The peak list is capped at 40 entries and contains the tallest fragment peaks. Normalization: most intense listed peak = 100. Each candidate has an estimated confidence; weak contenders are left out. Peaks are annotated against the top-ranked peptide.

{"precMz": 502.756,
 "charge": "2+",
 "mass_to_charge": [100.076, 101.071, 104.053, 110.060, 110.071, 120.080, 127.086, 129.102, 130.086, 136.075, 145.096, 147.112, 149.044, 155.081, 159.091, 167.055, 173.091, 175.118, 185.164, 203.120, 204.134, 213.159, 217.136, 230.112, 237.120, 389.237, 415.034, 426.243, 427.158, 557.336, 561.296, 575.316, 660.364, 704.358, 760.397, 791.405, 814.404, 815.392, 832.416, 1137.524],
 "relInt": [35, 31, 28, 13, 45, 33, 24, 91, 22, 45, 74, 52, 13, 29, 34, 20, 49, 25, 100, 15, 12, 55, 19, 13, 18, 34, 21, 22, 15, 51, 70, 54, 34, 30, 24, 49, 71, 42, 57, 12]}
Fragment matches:
y1-H2O 129.102
a2 145.096
y6-H2O 814.404
y6 832.416
y4 575.316
y1 147.112
b2 173.091
y6-NH3 815.392
imm. W 159.091
y3 389.237
imm. Q 101.071
y5 704.358
b2-H2O 155.081
y1-NH3 130.086
Top hit: ATQEWLEK [99%]
Modified residues: none | Monoisotopic mass: 1003.4975 Da | From protein: Nuclear mitotic apparatus protein 1 (NUMA1, Q14980) | Measured neutral mass: 1003.497 Da | Order not fixed by the main ion series: A1-T2, L6-E7

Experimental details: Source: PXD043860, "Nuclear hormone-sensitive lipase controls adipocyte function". The specimen is from Homo sapiens. Proteolytic enzyme: trypsin. Tandem mass spectra were obtained on Q Exactive. These are deconvoluted peaks, so an ion of higher charge, the precursor included, can appear at its 1+ m/z.